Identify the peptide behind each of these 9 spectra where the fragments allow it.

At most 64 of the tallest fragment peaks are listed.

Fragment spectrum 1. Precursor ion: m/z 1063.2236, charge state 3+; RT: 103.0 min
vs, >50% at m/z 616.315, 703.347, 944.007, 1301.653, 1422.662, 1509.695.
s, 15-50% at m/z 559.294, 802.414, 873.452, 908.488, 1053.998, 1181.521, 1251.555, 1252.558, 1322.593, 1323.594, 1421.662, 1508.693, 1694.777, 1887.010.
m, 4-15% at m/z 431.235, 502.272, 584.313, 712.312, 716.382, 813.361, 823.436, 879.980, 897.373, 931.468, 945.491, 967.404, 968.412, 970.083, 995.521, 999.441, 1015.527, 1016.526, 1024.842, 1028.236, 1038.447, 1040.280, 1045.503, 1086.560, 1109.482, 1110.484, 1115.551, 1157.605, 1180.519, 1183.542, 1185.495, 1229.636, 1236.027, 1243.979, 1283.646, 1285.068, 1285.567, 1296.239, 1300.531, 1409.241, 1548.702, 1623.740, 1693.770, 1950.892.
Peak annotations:
y14 1301.653
b23 1887.010
y14-H2O 1283.646
Leading candidate: GAGGFPLPPLSPGGGAVAAALGAPPPPAGPGM(ox)LPSPA, weak; or GAGGFPLPPLSPGGGAVAAALGAPPPPAGP(ox)GMLPSPA, very weak
Too few site-determining ions to place the modification firmly.

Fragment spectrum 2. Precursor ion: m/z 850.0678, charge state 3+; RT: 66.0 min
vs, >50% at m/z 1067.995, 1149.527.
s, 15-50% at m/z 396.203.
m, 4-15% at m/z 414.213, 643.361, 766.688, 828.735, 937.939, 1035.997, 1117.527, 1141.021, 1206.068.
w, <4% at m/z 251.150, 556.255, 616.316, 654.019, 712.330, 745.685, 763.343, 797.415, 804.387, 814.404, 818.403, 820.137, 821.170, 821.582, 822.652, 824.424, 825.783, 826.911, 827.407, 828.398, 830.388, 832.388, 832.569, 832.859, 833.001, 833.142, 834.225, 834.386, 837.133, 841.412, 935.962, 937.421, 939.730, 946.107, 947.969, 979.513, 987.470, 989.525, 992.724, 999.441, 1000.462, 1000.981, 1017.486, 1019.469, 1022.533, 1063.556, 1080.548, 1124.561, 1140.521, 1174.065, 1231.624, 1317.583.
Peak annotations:
y9 1231.624
y9++ 616.316
y15++ 937.939
y16++ 1019.469
y17++ 1067.995
y17+++ 712.330
y18++ 1149.527
y18+++ 766.688
y19++ 1206.068
y19+++ 804.387
b2 251.150
b3 414.213
b11 1317.583
y16-CH4SO++ 987.470
y17-CH4SO++ 1035.997
y18-CH4SO++ 1117.527
y18-H2O++ 1140.521
y18-NH3++ 1141.021
y19-CH4SO++ 1174.065
b3-H2O 396.203
p-CH4SO+++ 828.735
Leading candidate: HIYPYPSSQEDEEWLRPVM(ox)R, strong; or HIYPYPSSQEDEEW(ox)LRPVMR, very weak
Too few site-determining ions to place the modification firmly.
Error: -1.4 ppm; Protein match: SWI/SNF complex subunit SMARCC1 (Smarcc1, P97496)

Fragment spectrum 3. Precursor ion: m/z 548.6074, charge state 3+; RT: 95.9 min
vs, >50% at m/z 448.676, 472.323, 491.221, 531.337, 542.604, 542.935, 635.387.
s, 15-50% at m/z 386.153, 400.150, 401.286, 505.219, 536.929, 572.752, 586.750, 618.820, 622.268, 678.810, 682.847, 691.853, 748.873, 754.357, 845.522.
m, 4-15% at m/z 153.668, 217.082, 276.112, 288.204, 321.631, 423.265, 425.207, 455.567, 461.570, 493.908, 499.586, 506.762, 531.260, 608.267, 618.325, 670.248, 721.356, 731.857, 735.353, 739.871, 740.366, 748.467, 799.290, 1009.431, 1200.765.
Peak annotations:
y2 288.204
y3 401.286
y4 472.323
y5 635.387
y6 748.467
y7 845.522
y7++ 423.265
y11++ 691.853
y11+++ 461.570
y12++ 748.873
y12+++ 499.586
b5 670.248
b6 799.290
b8 1009.431
y11-H2O++ 682.847
y12-H2O++ 739.871
y12-NH3++ 740.366
p-H2O+++ 542.604
p-NH3+++ 542.935
Leading candidate: FNEQIEPIYALLR and a calcium ion in place of two protons (+37.947 Da), position not fixed by the fragments, strong

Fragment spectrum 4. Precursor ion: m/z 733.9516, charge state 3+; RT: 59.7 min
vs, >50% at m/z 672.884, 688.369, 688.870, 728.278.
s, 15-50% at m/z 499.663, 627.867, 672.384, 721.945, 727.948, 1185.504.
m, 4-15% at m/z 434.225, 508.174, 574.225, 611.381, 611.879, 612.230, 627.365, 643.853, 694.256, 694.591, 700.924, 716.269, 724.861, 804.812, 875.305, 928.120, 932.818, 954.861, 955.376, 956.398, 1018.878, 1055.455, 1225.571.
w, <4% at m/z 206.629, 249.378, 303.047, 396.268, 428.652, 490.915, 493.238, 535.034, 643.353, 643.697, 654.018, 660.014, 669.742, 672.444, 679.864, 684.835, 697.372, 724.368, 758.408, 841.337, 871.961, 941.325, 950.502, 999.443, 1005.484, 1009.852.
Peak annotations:
y4 434.225
y8 999.443
y10 1185.504
y11++ 669.742
y14++ 804.812
y17++ 954.861
b5-H2O 574.225
p-H2O+++ 727.948
p-NH3+++ 728.278
Leading candidate: QYANDNGVDGEWTYDDATK, carrying a calcium ion in place of two protons (+37.947 Da) at an undetermined site, weak

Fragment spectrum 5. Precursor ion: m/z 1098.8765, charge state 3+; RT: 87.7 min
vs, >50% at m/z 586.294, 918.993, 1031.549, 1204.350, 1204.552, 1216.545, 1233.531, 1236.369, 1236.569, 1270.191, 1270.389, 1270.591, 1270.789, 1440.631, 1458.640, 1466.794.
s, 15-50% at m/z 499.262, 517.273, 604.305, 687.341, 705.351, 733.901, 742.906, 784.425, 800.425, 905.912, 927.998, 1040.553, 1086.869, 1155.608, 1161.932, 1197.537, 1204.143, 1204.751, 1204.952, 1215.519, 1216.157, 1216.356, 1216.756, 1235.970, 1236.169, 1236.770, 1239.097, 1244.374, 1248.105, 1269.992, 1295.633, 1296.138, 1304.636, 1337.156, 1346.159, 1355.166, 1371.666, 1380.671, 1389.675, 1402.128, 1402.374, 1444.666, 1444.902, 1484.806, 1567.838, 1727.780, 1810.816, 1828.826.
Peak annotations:
y5 517.273
y6 586.294
y7 687.341
y8 800.425
y11 1155.608
y14 1466.794
y14++ 733.901
y15 1567.838
y15++ 784.425
y18++ 918.993
y20++ 1031.549
b16 1233.531
b18 1458.640
b21 1727.780
b22 1828.826
y5-H2O 499.262
b16-H2O 1215.519
b18-H2O 1440.631
b22-H2O 1810.816
Leading candidate: FGAMGGGGPSAAGGGTPQPTATPTLNQLLTS(-h2o)PSSAR, very weak; or FGAMGGGGPSAAGGGTPQPTATPTLNQLLTSPSS(-h2o)AR, very weak; or FGAMGGGGPSAAGGGTPQPTATPTLNQLLTSPS(-h2o)SAR, very weak; or FGAMGGGGPSAAGGGTPQPTATPTLNQLLT(-h2o)SPSSAR, very weak
Too few site-determining ions to place the modification firmly.

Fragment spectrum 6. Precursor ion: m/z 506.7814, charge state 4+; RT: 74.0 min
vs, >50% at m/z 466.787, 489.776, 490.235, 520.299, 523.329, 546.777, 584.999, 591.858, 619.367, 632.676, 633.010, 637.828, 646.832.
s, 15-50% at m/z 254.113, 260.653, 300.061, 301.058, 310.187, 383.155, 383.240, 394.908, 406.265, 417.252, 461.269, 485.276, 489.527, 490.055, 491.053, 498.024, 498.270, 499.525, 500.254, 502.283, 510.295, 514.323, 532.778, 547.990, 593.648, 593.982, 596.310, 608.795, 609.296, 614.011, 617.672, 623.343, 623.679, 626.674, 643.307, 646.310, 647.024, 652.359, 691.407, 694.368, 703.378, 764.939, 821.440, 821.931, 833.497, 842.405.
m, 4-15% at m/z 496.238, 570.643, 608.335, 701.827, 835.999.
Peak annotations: none made
Leading candidate: not identified

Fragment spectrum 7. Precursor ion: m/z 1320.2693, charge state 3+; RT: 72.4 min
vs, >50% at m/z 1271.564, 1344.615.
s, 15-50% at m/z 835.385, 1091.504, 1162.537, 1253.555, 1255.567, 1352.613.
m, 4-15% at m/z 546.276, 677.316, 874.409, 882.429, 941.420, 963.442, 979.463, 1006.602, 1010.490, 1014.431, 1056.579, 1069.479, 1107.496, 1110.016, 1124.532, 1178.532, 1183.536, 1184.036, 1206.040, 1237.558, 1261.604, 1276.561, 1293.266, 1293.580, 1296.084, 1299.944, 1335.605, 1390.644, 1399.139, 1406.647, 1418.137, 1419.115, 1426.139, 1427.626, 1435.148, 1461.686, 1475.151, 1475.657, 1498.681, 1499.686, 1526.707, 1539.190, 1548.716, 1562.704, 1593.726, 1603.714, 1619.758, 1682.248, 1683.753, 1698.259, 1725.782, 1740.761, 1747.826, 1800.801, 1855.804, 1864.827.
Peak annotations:
y4 546.276
y5 677.316
y7 835.385
y8 963.442
y9 1091.504
y10 1162.537
y11 1261.604
y12 1390.644
y13 1461.686
y14 1548.716
y15 1619.758
y16 1747.826
y16++ 874.409
y22++ 1183.536
y24++ 1296.084
y25++ 1344.615
y26++ 1418.137
y27++ 1475.151
y28++ 1539.190
y31++ 1682.248
y32++ 1725.782
b10 882.429
b11 1010.490
b12 1124.532
b13 1271.564
b16 1593.726
y25-H2O++ 1335.605
b12-NH3 1107.496
b13-H2O 1253.555
y22++ isotope 1184.036
y27++ isotope 1475.657
Leading candidate: VSAPPGSSAQQNM(ox)PPQM(diox)MGGPIQASAEVAQQGTMWQGR, strong
Error: -0.1 ppm; Protein match: AT-rich interactive domain-containing protein 1A (Arid1a, A2BH40)

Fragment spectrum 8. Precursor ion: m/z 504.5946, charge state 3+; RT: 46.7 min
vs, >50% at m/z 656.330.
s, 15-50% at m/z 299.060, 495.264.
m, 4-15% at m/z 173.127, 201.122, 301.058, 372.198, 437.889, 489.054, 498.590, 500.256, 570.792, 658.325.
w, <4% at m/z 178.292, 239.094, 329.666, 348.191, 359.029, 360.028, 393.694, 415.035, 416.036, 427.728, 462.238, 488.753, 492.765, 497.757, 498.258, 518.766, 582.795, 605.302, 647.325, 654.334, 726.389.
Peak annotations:
y3 372.198
y4 500.256
y6 658.325
y6++ 329.666
y7++ 393.694
y9++ 518.766
y10++ 582.795
y11++ 656.330
y11+++ 437.889
b2 201.122
b3 348.191
b6 726.389
b7++ 427.728
b10++ 570.792
b11++ 605.302
y11-H2O++ 647.325
b8-H2O++ 462.238
b9-H2O++ 497.757
a2 173.127
p-H2O+++ 498.590
Leading candidate: SIFQHIQSAQS(-h2o)QR, moderate; or SIFQHIQS(-h2o)AQSQR, very weak
Too few site-determining ions to place the modification firmly.
Protein match: Thyroid hormone receptor-associated protein 3 (Thrap3, Q569Z6)

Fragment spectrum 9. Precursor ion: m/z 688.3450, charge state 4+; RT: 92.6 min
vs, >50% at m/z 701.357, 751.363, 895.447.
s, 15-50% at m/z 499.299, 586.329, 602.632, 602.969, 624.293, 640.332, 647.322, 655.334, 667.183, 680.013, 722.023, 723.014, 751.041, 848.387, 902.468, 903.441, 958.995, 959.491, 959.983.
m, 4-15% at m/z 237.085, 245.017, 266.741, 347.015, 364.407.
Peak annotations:
y4 499.299
y5 586.329
y6 701.357
y7 848.387
b16++ 895.447
Leading candidate: DPGEVRPDITHQSLLMLM(ox)DSPLNR, moderate; or DPGEVRPDITHQSLLM(ox)LMDSPLNR, very weak
Too few site-determining ions to place the modification firmly.
Protein match: Ribosomal RNA small subunit methyltransferase NEP1 (Emg1, O35130)

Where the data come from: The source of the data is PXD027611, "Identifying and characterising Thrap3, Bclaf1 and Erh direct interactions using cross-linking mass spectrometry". The biological source of the sample is Mus musculus. Sample conditions: strain: mouse embryonic stem cells; material: nuclear extract; treatment: DSSO cross-linking; extract: anti-ARID1A immunoprecipitation, high-pH reversed-phase fractionated. Proteins were cut into peptides with trypsin. How were the spectra acquired? On Orbitrap Fusion Lumos, using CID.